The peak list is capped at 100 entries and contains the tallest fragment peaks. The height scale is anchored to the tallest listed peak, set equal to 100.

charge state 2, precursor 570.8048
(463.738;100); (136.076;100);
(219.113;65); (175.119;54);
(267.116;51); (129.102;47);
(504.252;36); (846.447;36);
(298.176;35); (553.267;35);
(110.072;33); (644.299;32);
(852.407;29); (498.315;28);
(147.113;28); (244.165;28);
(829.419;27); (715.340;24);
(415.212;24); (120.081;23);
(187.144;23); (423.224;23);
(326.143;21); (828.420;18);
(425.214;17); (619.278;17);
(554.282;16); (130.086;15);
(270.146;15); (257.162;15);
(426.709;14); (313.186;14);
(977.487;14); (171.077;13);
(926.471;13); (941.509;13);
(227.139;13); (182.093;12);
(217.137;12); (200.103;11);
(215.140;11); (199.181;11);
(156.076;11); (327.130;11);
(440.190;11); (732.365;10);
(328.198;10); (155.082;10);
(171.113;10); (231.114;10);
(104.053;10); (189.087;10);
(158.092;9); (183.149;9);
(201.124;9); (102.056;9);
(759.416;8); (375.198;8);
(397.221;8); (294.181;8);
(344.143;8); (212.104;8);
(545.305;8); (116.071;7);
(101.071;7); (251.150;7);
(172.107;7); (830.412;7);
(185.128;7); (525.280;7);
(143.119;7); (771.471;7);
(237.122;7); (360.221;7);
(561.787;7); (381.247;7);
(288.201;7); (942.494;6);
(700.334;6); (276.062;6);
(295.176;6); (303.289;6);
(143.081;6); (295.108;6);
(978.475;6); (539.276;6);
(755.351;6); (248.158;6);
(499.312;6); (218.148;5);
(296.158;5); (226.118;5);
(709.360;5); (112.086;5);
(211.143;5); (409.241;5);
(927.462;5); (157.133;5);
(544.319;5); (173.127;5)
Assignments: a1 = 101.071, immonium E = 102.056, immonium R-NH3 = 112.086, y1-NH3 = 158.092, a2 = 172.107, y1 = 175.119, b2-H2O = 182.093, b2 = 200.103, b3-H2O = 295.176, b3-NH3 = 296.158, b3 = 313.186, y3 = 375.198, b4-NH3 = 409.241, y6 = 644.299, y7 = 715.340, y8 = 828.420, y9 = 941.509
Candidate: QALIAPGDAER
Est. probability: 90%
Close rivals: nothing close
Mods: none; Chemical formula: C48H81N15O17; Calculated mass: 1139.5935 Da; Precursor error: +1.4 ppm; Cleavages seen: 6 of 10; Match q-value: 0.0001; Taxon: Homo sapiens; Measured neutral mass: 1139.595 Da; Stretches of unproven order: Q1-A2, P6-D8, A9-E10

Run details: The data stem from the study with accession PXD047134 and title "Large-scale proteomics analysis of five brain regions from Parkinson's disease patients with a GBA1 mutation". This sample is of Homo sapiens origin. Tissue lysed in 5% SDS, S-Trap digestion with trypsin, nanoUPLC C18 (T3 HSS) 150 min gradient, Q Exactive HFX, data-dependent acquisition Top20. Proteins were digested with trypsin. Fragmented by HCD.